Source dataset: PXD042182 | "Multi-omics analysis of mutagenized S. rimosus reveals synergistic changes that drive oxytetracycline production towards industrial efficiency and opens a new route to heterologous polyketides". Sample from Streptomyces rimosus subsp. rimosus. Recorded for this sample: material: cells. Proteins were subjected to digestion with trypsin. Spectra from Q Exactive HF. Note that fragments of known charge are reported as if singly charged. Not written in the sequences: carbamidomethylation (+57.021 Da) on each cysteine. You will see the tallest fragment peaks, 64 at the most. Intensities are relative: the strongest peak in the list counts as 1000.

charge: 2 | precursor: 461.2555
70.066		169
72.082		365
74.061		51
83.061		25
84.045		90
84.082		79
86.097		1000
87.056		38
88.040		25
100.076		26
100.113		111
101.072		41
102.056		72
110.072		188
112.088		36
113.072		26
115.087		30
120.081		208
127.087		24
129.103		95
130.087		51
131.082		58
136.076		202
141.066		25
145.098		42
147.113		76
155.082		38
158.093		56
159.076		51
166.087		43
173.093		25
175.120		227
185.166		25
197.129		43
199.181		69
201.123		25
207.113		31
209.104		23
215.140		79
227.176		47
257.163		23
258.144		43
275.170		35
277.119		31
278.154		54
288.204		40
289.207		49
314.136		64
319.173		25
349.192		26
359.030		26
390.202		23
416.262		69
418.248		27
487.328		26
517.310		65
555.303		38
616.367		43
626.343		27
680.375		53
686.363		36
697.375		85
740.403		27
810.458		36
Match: ASFELVQK - confident, 99%
Modifications: none
Elemental formula: C42H68N10O13
Theoretical neutral mass: 920.4967 Da
Precursor error: -0.3 ppm
Bonds covered: 5 of 7
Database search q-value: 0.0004
From protein: Sulfur carrier protein FdhD (fdhD, A0ABY3YVK6)
Residues: 220-227
Organism: Streptomyces rimosus
Precursor neutral mass: 920.496 Da
Interpreted peaks:
72.082: V immonium
84.045: E-H2O immonium
84.082: K-NH3 immonium
86.097: L/I immonium
101.072: Q immonium
102.056: E immonium
120.081: F immonium
129.103: y1-H2O
130.087: y1-NH3
131.082: a2
141.066: b2-H2O
147.113: y1
159.076: b2
257.163: y2-H2O
258.144: y2-NH3
275.170: y2
277.119: FE internal
390.202: FEL internal
487.328: y4
616.367: y5